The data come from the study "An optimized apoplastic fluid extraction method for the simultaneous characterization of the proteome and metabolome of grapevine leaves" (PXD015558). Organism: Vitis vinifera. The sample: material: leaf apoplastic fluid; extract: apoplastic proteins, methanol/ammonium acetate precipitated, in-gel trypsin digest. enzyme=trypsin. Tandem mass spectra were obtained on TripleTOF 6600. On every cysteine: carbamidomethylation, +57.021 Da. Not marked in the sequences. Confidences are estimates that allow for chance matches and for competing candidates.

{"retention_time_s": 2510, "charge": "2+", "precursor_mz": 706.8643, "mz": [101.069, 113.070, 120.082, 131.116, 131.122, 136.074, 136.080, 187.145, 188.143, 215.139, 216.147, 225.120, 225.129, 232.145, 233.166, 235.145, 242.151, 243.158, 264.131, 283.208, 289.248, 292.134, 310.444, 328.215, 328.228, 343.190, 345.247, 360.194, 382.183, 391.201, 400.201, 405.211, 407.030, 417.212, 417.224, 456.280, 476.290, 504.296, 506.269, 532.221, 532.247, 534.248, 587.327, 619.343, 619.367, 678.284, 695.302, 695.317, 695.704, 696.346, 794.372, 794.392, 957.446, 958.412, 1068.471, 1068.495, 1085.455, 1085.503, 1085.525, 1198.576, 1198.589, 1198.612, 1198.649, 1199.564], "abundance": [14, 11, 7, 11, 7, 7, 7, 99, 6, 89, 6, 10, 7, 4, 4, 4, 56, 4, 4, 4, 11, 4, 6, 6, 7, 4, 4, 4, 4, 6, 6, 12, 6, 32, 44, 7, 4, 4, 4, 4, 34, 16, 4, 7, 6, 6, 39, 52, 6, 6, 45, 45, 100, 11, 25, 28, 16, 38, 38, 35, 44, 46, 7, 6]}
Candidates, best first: {"TIIQYVYDQGGR": "high"}
PTMs: none
Mass error: +3.2 ppm
Matched intensity: 61%
Bonds covered: 8 of 11
Protein match: GDSL esterase/lipase (VitviT2T_000615, A0ABY9BCZ8)
Position in protein: 203-214
Measured neutral mass: 1411.714 Da
Order not fixed by the main ion series: T1-I2, Q9-G10, G11-R12
Peak labels:
mz,ion
101.069,Imm-Q
136.074,Imm-Y
187.145,a2
215.139,b2
232.145,y2
242.151,int(IQ)
243.158,int(IQ) iso1
264.131,int(QY-CO)
292.134,int(QY)
328.228,b3
391.201,int(QYV)
400.201,y4-NH3
405.211,int(IQY)
417.224,y4
456.280,b4
532.247,y5
534.248,y9-H2O^2
619.343,b5
678.284,y6-NH3
695.317,y6
794.372,y7
957.446,y8
1068.471,y9-NH3
1085.503,y9
1198.589,y10